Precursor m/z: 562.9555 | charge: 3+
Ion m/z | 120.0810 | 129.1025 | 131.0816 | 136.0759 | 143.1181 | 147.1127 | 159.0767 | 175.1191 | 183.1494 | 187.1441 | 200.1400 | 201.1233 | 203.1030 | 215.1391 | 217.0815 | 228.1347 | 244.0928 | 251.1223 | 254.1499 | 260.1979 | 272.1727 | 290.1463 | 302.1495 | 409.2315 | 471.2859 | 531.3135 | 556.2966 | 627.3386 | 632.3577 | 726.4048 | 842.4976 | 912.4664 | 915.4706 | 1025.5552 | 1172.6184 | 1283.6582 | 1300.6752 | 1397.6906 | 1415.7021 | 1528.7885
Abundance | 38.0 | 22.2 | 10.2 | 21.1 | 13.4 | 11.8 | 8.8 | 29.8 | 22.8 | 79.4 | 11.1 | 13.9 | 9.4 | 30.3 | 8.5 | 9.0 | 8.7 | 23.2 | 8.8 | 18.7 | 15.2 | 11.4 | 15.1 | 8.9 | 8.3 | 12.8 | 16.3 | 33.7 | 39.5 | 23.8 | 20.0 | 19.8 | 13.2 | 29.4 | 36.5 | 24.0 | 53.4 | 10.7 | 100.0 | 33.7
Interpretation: GTLDQFISHLREDR
Assignment confidence: 0.99
Modifications: none; Monoisotopic mass: 1685.8485 Da; Mass error: -2.3 ppm; Organism: Nematostella vectensis; Neutral mass: 1685.845 Da; Residues the ladder does not order: G1-T2, S8-E12
Marked peaks:
m/z 120.0810: Imm-F
m/z 131.0816: a2
m/z 159.0767: b2
m/z 175.1191: y1
m/z 187.1441: int(TL-CO)
m/z 201.1233: int(IS)
m/z 215.1391: int(TL)
m/z 244.0928: int(DQ)
m/z 254.1499: b3-H2O
m/z 290.1463: y2
m/z 912.4664: y7
m/z 1025.5552: y8
m/z 1172.6184: y9
m/z 1283.6582: y10-NH3
m/z 1300.6752: y10
m/z 1415.7021: y11
m/z 1528.7885: y12

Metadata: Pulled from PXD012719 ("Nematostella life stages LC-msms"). Species of origin: Nematostella vectensis. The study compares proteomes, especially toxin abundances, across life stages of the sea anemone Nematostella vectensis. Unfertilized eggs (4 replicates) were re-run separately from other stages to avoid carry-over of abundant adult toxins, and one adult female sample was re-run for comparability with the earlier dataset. The proteins had been digested by trypsin. The mass spectrometer used for acquisition was Q Exactive. Charge deconvolution was applied to those fragments whose charge was readable.